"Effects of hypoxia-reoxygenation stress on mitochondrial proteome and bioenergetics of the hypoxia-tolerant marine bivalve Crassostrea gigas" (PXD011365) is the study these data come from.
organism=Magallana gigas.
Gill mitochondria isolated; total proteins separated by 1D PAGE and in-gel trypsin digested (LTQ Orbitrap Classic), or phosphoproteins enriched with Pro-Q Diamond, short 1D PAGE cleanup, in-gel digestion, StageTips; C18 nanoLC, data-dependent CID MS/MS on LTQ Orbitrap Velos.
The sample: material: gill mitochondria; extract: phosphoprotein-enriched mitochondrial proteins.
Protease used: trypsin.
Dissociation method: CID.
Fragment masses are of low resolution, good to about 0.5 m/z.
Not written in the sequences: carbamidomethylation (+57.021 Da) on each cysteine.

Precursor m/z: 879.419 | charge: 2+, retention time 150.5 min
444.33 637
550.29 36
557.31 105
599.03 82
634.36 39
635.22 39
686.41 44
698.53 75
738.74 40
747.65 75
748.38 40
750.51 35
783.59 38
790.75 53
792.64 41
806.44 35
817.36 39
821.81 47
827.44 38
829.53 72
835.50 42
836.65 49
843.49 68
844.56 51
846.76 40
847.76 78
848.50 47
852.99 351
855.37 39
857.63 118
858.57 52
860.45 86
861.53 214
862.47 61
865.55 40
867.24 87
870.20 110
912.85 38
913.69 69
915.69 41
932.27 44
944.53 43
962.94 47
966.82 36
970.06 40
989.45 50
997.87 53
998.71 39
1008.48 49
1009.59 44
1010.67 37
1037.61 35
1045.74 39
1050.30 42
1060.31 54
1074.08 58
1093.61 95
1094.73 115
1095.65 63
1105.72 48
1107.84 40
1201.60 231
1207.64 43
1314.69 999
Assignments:
y4: 444.33
y5 +I: 557.31
y6 +E: 686.41
b6: 698.53
b7 +M: 829.53
b8 +D: 944.53
b10 +QE: 1201.60
b11 +I: 1314.69
precursor-H2O^2: 870.20
Assignment: (ac)-AELTQLMDQEIPDGR (medium)
Neutral mass: 1756.823 Da